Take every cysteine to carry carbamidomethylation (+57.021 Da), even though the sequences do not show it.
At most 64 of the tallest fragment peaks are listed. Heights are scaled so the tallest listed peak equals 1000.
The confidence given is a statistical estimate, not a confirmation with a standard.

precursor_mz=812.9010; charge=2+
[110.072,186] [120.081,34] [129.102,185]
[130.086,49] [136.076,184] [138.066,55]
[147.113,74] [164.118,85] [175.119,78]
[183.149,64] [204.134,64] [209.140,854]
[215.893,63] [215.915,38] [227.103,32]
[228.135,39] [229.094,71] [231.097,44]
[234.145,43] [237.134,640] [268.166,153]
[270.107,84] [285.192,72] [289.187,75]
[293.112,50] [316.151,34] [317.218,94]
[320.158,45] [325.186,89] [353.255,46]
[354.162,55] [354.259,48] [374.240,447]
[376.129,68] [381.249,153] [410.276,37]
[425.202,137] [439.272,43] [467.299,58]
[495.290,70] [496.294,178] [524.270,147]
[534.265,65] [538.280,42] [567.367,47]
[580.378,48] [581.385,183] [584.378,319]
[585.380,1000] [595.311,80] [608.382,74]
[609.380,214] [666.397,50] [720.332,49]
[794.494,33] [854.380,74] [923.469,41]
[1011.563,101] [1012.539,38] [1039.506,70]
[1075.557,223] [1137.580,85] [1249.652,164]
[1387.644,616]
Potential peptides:
1. GPDFATICNSVTSKK | 60%
2. HVPEGAALEADWNSK at M+1 | 5%
Measured neutral mass: 1623.787 Da
Ions assigned for the leading candidate: Imm-F at 120.081 | y1-18 at 129.102 | y1-17 at 130.086 | y1 at 147.113 | b3 at 270.107 | y8 at 923.469 | y10 at 1137.580

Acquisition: Species sampled: Brachypodium distachyon. The sample: material: leaf; health: healthy; extract: co-immunoprecipitation eluate, in-gel trypsin digest. Protease: trypsin. The mass spectrometer was Q Exactive HF. Fragment m/z values are singly charged equivalents where a charge could be assigned, and as recorded otherwise.